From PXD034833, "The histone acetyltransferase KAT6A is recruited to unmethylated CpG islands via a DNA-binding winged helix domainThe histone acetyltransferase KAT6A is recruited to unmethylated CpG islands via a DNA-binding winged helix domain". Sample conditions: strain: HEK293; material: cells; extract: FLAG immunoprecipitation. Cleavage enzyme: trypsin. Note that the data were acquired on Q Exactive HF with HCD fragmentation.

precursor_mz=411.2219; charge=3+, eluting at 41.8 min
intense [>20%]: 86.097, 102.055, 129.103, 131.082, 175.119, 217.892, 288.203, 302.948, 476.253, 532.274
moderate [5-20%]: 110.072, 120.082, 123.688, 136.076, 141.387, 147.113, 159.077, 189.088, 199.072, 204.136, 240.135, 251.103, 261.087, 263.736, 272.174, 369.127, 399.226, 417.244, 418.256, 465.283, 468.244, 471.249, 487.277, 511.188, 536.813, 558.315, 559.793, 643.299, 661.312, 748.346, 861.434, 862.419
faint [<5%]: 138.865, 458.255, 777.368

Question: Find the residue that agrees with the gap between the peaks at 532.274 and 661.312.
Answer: The interval measures 129.038 and matches glutamate (E), residue mass 129.043.

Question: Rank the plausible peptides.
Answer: {"IKELSEDEIR": "99%"}

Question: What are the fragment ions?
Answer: imm(L/I) at 86.097, y4 at 532.274, y2 at 288.203, imm(E) at 102.055, y1 at 175.119, y3 at 417.244, y5 at 661.312, y9 2+ at 559.793, y6 at 748.346, y7 at 861.434, y5-H2O at 643.299

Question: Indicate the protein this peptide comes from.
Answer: 52 kDa repressor of the inhibitor of the protein kinase (THAP12, O43422), residues 103 to 112.